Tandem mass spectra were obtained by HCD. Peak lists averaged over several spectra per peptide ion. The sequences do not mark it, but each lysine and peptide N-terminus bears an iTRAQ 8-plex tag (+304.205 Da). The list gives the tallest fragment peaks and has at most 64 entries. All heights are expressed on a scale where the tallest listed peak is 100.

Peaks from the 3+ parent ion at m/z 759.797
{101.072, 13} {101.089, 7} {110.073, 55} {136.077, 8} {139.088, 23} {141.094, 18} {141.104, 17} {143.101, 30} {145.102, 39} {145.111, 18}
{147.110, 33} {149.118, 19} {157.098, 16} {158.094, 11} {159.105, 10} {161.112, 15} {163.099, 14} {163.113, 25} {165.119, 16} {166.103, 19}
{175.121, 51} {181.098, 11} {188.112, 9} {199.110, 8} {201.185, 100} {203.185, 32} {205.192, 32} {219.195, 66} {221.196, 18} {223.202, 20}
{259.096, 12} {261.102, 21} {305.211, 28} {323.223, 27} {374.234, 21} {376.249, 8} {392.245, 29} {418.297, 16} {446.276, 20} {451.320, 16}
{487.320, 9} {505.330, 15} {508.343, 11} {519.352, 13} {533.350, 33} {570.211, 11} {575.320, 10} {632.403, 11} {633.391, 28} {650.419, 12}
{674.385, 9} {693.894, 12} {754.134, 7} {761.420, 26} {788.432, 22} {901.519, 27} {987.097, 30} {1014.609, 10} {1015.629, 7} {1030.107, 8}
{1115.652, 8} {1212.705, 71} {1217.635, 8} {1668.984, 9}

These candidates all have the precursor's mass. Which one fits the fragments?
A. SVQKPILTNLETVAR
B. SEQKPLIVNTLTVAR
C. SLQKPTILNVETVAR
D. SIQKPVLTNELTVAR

(C)
Matched b and y ions stand at 4 for A, 3 for B, 14 for C and 8 for D.

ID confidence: 99%
Ion assignments: {"y11": 1212.705, "y1": 175.121, "b4^2+": 533.350, "b1": 392.245, "whole tag": 305.211, "b3": 633.391, "y8": 901.519, "y7": 788.432, "y4": 446.276, "b2": 505.330, "Q immonium": 101.072, "b6^2+": 632.403, "y1-NH3": 158.094, "y5": 575.320, "y9": 1014.609, "y6": 674.385, "b2-H2O": 487.320, "y10": 1115.652, "precursor-NH3^3+": 754.134, "y9 isotope": 1015.629}